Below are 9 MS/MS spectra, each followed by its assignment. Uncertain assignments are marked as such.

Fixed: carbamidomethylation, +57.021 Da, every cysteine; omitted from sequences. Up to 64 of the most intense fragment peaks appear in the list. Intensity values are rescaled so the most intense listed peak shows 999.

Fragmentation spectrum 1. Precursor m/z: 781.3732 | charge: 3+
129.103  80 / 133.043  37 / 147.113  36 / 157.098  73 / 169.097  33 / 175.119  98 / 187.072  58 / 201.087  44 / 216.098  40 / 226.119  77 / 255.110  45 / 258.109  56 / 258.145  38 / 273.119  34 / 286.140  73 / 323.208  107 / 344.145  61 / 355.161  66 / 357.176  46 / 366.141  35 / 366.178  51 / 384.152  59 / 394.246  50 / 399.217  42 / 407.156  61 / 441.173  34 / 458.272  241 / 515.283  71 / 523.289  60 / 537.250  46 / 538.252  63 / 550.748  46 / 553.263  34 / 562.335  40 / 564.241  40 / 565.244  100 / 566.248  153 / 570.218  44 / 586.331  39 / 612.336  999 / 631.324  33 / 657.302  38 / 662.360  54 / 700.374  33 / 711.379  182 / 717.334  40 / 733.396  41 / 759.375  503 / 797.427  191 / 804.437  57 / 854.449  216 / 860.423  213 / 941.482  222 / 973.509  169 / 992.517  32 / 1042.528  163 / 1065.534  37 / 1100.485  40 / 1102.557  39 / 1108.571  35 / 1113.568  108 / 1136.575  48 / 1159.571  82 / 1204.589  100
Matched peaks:
129.10	a2
157.10	b2
175.12	y1
258.11	int GEA
258.15	a3
286.14	b3
357.18	b4
399.22	y7(2+)
458.27	y4
550.75	b10(2+)
586.33	y5
700.37	y6
797.43	y7
854.45	y8
941.48	y9
1042.53	y10
1100.49	b10
1113.57	y11
Possible sequences:
1. VGEAEDKENQQATSGPNQPSVR isolated at M+1	0.90
Source protein: Y-box-binding protein 3 (YBX3, P16989) | Protein positions: 305-326 | Order not shown by the fragments: V1-G2, E5-Q10, P19-V21

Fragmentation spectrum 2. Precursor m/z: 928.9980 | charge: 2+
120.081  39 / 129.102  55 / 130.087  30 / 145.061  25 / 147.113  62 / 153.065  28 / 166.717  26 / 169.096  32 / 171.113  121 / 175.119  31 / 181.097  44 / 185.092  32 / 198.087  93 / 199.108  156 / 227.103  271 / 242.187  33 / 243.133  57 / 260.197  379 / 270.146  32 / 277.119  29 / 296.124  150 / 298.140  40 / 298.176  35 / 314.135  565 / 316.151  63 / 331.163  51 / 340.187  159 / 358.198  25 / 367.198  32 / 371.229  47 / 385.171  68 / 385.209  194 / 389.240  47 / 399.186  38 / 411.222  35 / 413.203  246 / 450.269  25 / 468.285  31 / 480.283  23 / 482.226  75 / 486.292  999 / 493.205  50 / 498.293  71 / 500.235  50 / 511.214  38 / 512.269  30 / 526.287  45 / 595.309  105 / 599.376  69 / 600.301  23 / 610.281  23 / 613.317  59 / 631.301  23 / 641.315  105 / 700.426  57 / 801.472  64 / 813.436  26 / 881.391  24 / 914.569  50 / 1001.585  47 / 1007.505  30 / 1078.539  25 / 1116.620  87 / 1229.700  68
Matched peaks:
129.10	y1-H2O
130.09	y1-NH3
145.06	b2
147.11	y1
198.09	b3-H2O
242.19	y2-H2O
260.20	y2
270.15	int APT
296.12	int PTD-H2O
298.14	int TDV-H2O
314.14	int PTD
316.15	int TDV
340.19	int IPE
371.23	y3-H2O
385.17	int APTD
389.24	y3
413.20	int PTDV
468.29	y4-H2O
486.29	y4
511.21	b6-H2O
526.29	int PTDVL
599.38	y5
610.28	b7-H2O
641.32	int PTDVLD
700.43	y6
801.47	y7
1001.59	y9
1116.62	y10
1229.70	y11
Possible sequences:
1. GSAPTDVLDSLTTIPELK	0.99
Precursor mass error: +1.9 ppm | Source protein: Fermitin family homolog 3 (FERMT3, Q86UX7) | Protein positions: 336-353 | Order not shown by the fragments: G1-S2, A3-V7, S10-L11

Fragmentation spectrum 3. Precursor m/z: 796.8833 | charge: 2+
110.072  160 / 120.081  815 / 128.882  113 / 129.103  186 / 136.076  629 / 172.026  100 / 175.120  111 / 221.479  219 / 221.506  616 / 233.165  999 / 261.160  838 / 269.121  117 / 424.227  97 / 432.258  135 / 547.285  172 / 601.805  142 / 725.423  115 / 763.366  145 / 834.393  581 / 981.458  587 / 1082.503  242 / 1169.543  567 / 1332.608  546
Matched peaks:
120.08	Imm-F
136.08	Imm-Y
233.17	a2
261.16	b2
424.23	b3
432.26	y3
547.29	y4
763.37	y6
834.39	y7
981.46	y8
1082.50	y9
1169.54	y10
1332.61	y11
Possible sequences:
1. LFYSTFATDDRKE	0.99
Precursor mass error: +0.1 ppm | Source protein: Enoyl-CoA hydratase, mitochondrial (ECHS1, P30084) | Protein positions: 262-274 | Order not shown by the fragments: L1-F2, T8-D9, R11-E13

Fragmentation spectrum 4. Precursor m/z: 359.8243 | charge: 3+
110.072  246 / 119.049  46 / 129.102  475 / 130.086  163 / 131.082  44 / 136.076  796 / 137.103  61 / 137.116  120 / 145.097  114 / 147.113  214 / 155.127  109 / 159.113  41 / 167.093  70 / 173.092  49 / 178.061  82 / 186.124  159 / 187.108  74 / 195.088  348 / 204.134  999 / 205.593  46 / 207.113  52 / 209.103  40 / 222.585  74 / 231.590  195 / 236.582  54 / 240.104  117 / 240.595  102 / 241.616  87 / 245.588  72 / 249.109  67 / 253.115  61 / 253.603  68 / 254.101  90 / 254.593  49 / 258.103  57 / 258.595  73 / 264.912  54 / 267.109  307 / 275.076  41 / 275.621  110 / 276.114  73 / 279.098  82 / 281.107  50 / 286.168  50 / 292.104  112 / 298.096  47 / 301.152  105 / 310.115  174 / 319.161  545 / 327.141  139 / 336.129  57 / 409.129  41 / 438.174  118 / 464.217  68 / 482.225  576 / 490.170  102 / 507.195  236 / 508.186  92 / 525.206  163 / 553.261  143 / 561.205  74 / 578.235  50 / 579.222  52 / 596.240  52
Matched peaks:
110.07	Imm-H
129.10	y1-H2O
130.09	y1-NH3
136.08	Imm-Y
147.11	y1
167.09	a2
186.12	y2-H2O
187.11	y2-NH3
195.09	b2
204.13	y2
241.62	y4(2+)
254.10	b5-H2O(2+)
254.59	b5-NH3(2+)
279.10	int YD
292.10	b3-H2O
301.15	y3-H2O
310.12	b3
319.16	y3
438.17	b4
464.22	y4-H2O
482.23	y4
507.20	b5-H2O
525.21	b5
553.26	y5
578.24	b6-H2O
579.22	b6-NH3
596.24	b6
Possible sequences:
1. GHDQSAYDGK	0.99
Precursor mass error: -1.1 ppm | Order not shown by the fragments: G1-H2

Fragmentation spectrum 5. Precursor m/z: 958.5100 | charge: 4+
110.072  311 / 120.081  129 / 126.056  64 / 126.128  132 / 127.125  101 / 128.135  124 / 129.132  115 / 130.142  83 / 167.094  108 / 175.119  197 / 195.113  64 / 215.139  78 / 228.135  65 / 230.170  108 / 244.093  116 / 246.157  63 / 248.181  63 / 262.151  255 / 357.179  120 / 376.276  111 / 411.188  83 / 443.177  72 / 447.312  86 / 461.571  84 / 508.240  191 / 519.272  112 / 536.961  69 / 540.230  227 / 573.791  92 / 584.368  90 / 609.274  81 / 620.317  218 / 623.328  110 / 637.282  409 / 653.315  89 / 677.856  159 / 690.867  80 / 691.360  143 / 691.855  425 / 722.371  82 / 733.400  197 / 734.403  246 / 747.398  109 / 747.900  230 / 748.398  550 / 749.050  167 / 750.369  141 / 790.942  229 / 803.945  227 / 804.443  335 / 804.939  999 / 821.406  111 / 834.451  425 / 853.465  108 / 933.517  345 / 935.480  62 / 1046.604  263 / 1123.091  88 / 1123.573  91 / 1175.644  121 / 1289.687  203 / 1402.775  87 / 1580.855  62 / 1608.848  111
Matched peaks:
110.07	Imm-H
120.08	Imm-F
175.12	y1
195.11	int PP
215.14	int TL
228.14	int LN
244.09	int NE
246.16	y2
357.18	int LNE
411.19	int PPSE
443.18	int PSEE
461.57	b12(3+)
508.24	int PPPSE
519.27	y4
536.96	b14(3+)
540.23	int PPSEE
573.79	b10(2+)
620.32	y5
637.28	int PPPSEE
653.32	int PPSEEL
691.86	b12(2+)
733.40	y6
748.40	b13(2+)
749.05	b20(3+)
804.94	b14(2+)
834.45	y7
853.47	b15(2+)
933.52	y8
1046.60	y9
1175.64	y10
1289.69	y11
1402.78	y12
1580.86	a14
1608.85	b14
Possible sequences:
1. [+42.0106]-SKSGNTFRPEVHLLPPPSEELALNELVTLTCLAR	0.99
Precursor mass error: +1.9 ppm | Source protein: Immunoglobulin heavy constant alpha 1 (IGHA1, P01876) | Protein positions: 220-253 | Order not shown by the fragments: S1-E10, V11-H12, P16-E20, L21-A22, C31-L32

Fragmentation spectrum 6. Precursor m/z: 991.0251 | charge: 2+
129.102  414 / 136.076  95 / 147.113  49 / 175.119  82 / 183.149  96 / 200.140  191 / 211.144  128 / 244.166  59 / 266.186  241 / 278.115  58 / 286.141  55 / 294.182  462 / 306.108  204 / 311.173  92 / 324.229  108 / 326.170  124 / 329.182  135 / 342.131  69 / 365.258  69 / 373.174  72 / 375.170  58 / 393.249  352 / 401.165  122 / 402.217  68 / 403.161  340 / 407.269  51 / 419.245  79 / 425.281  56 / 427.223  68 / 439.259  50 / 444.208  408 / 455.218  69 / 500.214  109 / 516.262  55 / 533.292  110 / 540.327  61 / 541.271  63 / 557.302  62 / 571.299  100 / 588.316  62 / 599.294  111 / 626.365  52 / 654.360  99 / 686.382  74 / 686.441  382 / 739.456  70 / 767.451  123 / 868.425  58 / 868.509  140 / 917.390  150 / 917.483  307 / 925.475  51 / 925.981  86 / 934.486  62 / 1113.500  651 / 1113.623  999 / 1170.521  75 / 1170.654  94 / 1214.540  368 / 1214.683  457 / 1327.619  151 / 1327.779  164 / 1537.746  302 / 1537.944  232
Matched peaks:
175.12	y1
200.14	b2
311.17	b3-H2O
329.18	b3
402.22	y3-NH3
419.25	y3
444.21	b4
516.26	y4-NH3
533.29	y4
541.27	b5
599.29	y11-NH3(2+)
1214.68	b12-H2O
Possible sequences:
1. AKEDPLLTPVPASENPFR	0.90
Precursor mass error: +2.0 ppm | Source protein: Guanine nucleotide-binding protein G(I)/G(S)/G(O) subunit gamma-2 (GNG2, P59768) | Protein positions: 45-62 | Order not shown by the fragments: A1-K2, L6-E14, P16-F17

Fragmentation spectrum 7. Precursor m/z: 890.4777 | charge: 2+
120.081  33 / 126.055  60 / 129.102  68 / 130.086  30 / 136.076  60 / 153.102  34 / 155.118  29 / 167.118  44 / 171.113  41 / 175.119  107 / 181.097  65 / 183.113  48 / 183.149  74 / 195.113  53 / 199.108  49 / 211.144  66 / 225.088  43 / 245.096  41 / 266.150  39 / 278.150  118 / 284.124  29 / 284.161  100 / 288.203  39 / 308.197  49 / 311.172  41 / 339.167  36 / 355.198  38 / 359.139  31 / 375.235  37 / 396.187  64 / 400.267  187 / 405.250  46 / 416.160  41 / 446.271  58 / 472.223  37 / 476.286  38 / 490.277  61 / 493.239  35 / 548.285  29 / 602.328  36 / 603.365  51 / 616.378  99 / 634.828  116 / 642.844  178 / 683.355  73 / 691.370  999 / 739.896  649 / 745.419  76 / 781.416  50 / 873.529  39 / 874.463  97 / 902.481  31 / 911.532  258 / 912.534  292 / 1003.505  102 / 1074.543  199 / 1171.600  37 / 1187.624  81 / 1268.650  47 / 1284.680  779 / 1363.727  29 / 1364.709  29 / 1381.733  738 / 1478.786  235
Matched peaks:
167.12	int PP-CO
171.11	int GL
181.10	int TP-H2O
183.11	b2-H2O
183.15	int PL-CO
195.11	int PP
199.11	int TP
211.14	int PL
284.16	b3-H2O
288.20	y2
308.20	int PPL
375.24	y3
405.25	int PPPL
446.27	y4
476.29	int PPPLA
616.38	y6
642.84	y12(2+)
691.37	y13(2+)
739.90	y14(2+)
745.42	y7
781.42	y15-H2O(2+)
874.46	y8
1003.51	y9
1074.54	y10
1187.62	y11
1284.68	y12
1363.73	y13-H2O
1364.71	y13-NH3
1381.73	y13
1478.79	y14
Possible sequences:
1. LSTPPPLAEEEGLASRI	0.99
Precursor mass error: -0.3 ppm | Source protein: Ankyrin-1 (ANK1, P16157) | Protein positions: 959-975 | Order not shown by the fragments: L1-T3, G12-L13, R16-I17

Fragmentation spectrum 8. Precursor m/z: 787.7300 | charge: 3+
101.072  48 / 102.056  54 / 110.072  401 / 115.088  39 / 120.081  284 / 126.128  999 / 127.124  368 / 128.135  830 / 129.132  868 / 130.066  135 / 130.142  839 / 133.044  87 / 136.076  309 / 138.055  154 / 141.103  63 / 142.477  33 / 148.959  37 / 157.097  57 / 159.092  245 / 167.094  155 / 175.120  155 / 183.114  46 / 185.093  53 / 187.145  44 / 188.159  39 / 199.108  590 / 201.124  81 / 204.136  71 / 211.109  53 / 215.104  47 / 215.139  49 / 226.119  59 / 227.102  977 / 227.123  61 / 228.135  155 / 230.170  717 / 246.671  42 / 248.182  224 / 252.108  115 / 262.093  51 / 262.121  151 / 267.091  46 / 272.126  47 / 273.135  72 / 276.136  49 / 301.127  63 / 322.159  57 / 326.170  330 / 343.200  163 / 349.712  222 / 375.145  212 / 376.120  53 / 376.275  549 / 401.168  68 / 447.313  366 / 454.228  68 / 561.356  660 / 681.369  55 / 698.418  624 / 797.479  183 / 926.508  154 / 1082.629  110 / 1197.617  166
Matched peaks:
102.06	Imm-E
110.07	Imm-H
120.08	Imm-F
136.08	Imm-Y
159.09	Imm-W
199.11	a2
227.10	b2
272.13	int VDG
326.17	b3
401.17	int DGVE
681.37	y6-NH3
926.51	y8
1197.62	y11
Possible sequences:
1. PEVKFN[+0.9840]WYVDGVEVHNAKTK	0.55
2. PEVKFNWYVDGVEVHNAKTK isolated at M+1	0.05
3. something else	0.40

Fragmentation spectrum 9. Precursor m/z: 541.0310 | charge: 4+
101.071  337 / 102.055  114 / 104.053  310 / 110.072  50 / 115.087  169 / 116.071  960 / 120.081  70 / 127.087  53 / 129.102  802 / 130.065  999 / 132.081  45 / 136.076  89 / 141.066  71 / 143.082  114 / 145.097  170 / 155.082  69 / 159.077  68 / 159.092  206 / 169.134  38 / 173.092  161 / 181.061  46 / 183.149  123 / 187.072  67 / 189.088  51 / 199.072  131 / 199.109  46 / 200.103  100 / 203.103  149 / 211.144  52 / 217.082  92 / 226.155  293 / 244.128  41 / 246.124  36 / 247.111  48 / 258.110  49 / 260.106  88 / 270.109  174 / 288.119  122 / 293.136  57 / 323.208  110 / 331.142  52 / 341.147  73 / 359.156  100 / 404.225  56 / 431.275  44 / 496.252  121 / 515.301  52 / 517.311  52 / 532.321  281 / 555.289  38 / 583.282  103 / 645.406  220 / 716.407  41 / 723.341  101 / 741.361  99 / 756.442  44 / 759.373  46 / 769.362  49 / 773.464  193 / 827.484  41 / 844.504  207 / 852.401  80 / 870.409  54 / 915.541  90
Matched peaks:
101.07	Imm-Q
102.06	a1
129.10	y1-H2O
159.09	Imm-W
217.08	a2
244.13	int TAA
258.11	int AAD
270.11	int ADT-H2O
288.12	int ADT
323.21	y5(2+)
359.16	int TAAD
431.28	y3
496.25	b4-H2O
515.30	y4-NH3
532.32	y4
583.28	b5-H2O
645.41	y5
756.44	y6-NH3
769.36	b6-H2O
773.46	y6
827.48	y7-NH3
844.50	y7
870.41	b7-H2O
915.54	y8
Possible sequences:
1. EDLRSWTAADTAAQITQRK	0.90
Precursor mass error: +1.2 ppm | Order not shown by the fragments: E1-T11, Q17-K19

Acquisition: Organism: Homo sapiens. These are HCD spectra.